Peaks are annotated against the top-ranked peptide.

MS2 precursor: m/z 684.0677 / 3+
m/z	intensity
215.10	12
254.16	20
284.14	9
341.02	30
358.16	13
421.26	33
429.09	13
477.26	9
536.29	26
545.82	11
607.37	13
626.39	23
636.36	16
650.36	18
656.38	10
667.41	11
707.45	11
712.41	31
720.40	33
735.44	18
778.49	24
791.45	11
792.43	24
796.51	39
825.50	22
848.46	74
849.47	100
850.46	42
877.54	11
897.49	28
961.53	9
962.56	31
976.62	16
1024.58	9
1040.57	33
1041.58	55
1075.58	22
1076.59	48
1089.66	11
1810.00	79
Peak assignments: y3 +FVR 421.26, y4 +D 536.29, y6 +AL 720.40, y7 +A 791.45, y8 +G 848.46, y9 +I 961.53, y10 +N 1075.58, b10 1089.66
Candidate: LKPRPGQVVNIGAALDFVR (fairly confident)
Chemical formula: C93H156N28O24
Share of listed intensity explained: 21%
Bonds covered: 7 of 18
Measured neutral mass: 2049.181 Da
Stretches of unproven order: L1-V9, A14-L15, F17-R19

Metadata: Sample: Oncorhynchus mykiss. Sample conditions: material: posterior intestinal mucosa; treatment: mock exposure (sterile tryptic soya broth); time: 3 days post exposure; extract: FASP tryptic digest. Enzyme: trypsin. Instrument: TripleTOF 5600.